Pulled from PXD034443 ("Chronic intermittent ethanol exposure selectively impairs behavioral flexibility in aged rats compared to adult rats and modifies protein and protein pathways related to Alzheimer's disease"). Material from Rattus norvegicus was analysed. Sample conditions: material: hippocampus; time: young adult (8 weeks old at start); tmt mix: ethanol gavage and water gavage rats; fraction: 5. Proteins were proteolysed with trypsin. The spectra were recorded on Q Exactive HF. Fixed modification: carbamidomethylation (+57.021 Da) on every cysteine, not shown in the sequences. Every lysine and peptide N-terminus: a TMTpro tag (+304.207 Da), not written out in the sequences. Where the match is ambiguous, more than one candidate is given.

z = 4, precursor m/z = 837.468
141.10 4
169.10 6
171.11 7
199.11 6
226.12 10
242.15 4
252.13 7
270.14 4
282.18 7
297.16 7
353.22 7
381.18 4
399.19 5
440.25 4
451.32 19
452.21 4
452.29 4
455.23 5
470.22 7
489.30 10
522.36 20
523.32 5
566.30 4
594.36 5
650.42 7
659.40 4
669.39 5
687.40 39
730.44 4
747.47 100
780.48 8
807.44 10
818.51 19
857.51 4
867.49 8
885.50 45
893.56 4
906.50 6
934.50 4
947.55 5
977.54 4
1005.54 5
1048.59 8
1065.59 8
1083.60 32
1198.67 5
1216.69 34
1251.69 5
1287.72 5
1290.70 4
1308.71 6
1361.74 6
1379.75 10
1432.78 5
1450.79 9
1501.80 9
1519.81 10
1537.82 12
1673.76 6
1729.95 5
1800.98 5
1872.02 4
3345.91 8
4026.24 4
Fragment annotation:
141.10 PA-CO internal
169.10 PA internal
171.11 AV internal
199.11 PT internal
226.12 PQ internal
242.15 AAV internal
252.13 TPA-H2O internal
270.14 TPA internal
282.18 PLA internal
297.16 APQ internal
353.22 PLAA internal
399.19 PATE internal
451.32 y1
452.29 PLAAV internal
455.23 PAGAAS internal
470.22 PATEA internal
489.30 b2
522.36 y2
523.32 PLAAVA internal
650.42 y3
659.40 a4
669.39 b4-H2O
687.40 b4
730.44 y4-NH3
747.47 y4
818.51 y5
857.51 a6
867.49 b6-H2O
885.50 b6
947.55 y6
1048.59 y7
1065.59 b8-H2O
1083.60 b8
1198.67 y9-H2O
1216.69 y9
1251.69 b10
1287.72 y10
1290.70 b11-H2O
1308.71 b11
1361.74 b12-H2O
1379.75 b12
1432.78 b13-H2O
1450.79 b13
1519.81 b14-H2O
1537.82 b14
1729.95 b16-H2O
1800.98 b17-H2O
1872.02 b18-H2O
Proposed peptide: PSPTPTPTPAGAASPLAAVAAPATEAPQAK - 98%
Theoretical neutral mass: 3345.8430 Da | Matched intensity: 86% | Bonds covered: 18 of 29 | Protein: Neural cell adhesion molecule 1 (Ncam1, A0A8I6ACD2) | Location: 946-975 | Taxon: Rattus norvegicus